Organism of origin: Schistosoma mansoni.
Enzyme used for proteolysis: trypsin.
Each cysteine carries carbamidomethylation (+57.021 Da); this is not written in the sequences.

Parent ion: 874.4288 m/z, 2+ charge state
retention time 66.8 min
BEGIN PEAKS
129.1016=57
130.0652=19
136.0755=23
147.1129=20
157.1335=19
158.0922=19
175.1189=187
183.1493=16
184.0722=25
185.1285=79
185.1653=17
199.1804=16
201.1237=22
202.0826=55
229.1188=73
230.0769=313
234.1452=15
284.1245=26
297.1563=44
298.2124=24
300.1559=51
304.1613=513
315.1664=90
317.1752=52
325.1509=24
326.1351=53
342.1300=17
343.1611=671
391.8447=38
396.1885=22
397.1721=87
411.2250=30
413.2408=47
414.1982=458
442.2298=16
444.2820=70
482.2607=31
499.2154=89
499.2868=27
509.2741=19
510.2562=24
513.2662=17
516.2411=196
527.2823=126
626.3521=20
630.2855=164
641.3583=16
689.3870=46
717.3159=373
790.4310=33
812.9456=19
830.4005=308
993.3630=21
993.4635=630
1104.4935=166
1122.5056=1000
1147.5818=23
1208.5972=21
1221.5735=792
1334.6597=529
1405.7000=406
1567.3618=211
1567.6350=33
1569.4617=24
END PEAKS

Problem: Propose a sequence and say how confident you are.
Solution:
1) NDLALVEYLSNPDER - 0.99

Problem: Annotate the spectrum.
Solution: 136.0755 -> Y immonium, 157.1335 -> LA-CO internal, 158.0922 -> y1-NH3, 175.1189 -> y1, 185.1285 -> LA internal, 201.1237 -> LS internal, 202.0826 -> a2, 229.1188 -> DL internal, 230.0769 -> b2, 298.2124 -> LAL internal, 300.1559 -> DLA internal, 304.1613 -> y2, 315.1664 -> a3, 325.1509 -> b3-H2O, 326.1351 -> b3-NH3, 342.1300 -> PDE internal, 343.1611 -> b3, 396.1885 -> b4-H2O, 397.1721 -> b4-NH3, 413.2408 -> DLAL internal, 414.1982 -> b4, 499.2154 -> y4-NH3, 499.2868 -> a5, 509.2741 -> b5-H2O, 510.2562 -> b5-NH3, 516.2411 -> y4, 527.2823 -> b5, 626.3521 -> b6, 630.2855 -> y5, 717.3159 -> y6, 830.4005 -> y7, 993.4635 -> y8, 1104.4935 -> y9-H2O, 1122.5056 -> y9, 1221.5735 -> y10, 1334.6597 -> y11, 1405.7000 -> y12

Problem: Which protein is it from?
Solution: Dynein heavy chain, cytoplasmic (A0A3Q0KQP0), residues 3640 to 3654 (other genes whose proteins hold it: 1).

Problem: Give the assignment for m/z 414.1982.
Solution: The signal at m/z 414.1982 is annotated b4: the first 4 residues (NDLA), charge 1+.

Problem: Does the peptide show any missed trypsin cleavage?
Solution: No missed cleavages.